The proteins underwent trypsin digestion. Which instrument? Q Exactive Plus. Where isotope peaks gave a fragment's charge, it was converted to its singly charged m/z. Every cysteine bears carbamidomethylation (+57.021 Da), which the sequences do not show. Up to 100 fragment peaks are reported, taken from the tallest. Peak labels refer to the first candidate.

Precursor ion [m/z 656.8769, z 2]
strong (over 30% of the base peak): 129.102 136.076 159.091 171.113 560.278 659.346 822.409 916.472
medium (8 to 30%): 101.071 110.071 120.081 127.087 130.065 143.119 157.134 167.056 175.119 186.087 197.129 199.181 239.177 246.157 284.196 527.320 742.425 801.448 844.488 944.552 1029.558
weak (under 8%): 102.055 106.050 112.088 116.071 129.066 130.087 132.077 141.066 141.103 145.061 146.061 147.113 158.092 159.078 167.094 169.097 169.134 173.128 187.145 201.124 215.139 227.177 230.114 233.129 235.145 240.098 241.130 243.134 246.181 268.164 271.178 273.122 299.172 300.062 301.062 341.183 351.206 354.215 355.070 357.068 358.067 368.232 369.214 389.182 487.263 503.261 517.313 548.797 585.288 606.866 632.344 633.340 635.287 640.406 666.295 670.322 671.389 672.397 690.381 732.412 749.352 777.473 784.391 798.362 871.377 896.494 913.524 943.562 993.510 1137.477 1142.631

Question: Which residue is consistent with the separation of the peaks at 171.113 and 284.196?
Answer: The two peaks differ by 113.083; this matches leucine or isoleucine (L/I), residue mass 113.084.

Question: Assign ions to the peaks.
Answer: y(1) +K = 147.113; y(2) +V = 246.181; y(6) = 672.397; y(7) +E = 801.448; y(8) +D = 916.472; y(9) +L = 1029.558; y(10) +L = 1142.631; b(2) +VA = 171.113; b(3) +L = 284.196; y(1)-H2O = 129.102; y(1)-NH3 = 130.087; y(5)-NH3 = 527.320; a(2) = 143.119; Q immonium = 101.071; E immonium = 102.055

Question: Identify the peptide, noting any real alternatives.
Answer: {"VALLDEQNALVK": "very strong"}

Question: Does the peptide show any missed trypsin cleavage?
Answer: Missed sites: 0.

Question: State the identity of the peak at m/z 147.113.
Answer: At m/z 147.113 the ion is y(1), which denotes the last residue (K), charge 1+.

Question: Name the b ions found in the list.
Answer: b2 and b3.

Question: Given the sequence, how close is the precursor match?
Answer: Calculated m/z 656.8772 implies an error of -0.4 ppm.